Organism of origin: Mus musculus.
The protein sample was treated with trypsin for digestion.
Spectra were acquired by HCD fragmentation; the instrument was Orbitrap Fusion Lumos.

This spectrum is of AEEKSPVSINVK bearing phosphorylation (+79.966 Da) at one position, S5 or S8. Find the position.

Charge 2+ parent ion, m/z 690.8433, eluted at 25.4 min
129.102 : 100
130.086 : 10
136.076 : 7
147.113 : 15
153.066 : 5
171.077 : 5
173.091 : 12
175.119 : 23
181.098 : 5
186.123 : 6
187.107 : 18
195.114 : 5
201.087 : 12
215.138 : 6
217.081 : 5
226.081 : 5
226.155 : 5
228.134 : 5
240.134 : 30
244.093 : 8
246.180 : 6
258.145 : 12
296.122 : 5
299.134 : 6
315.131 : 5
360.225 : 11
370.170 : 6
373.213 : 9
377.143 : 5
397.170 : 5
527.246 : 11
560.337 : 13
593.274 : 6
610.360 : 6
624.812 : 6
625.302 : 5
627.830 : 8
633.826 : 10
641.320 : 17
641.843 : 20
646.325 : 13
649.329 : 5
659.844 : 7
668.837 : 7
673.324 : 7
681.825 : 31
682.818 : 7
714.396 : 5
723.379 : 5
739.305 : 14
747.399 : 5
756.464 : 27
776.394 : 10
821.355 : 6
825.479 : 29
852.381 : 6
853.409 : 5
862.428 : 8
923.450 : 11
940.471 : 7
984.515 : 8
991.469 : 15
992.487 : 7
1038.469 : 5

y5+ at 560.337, y7+ at 756.464 and b7+ at 821.355 can be matched with the modification on S5, but not with it on S8. It sits on S5: AEEKS[Phospho]PVSINVK.

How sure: 99%
Assigned peaks: 129.102: y1-H2O+ | 681.825: precursor-H2O++ | 825.479: y8-H3PO4+ | 756.464: y7+ | 641.843: precursor-H3PO4++ | 147.113: y1+ | 646.325: y11-H2O++ | 560.337: y5+ | 173.091: a2+ | 201.087: b2+ | 360.225: y3+ | 923.450: y8+ | 527.246: b5-H3PO4+ | 130.086: y1-NH3+ | 246.180: y2+ | 821.355: b7+ | 610.360: internal-PVSINV | 723.379: b7-H3PO4+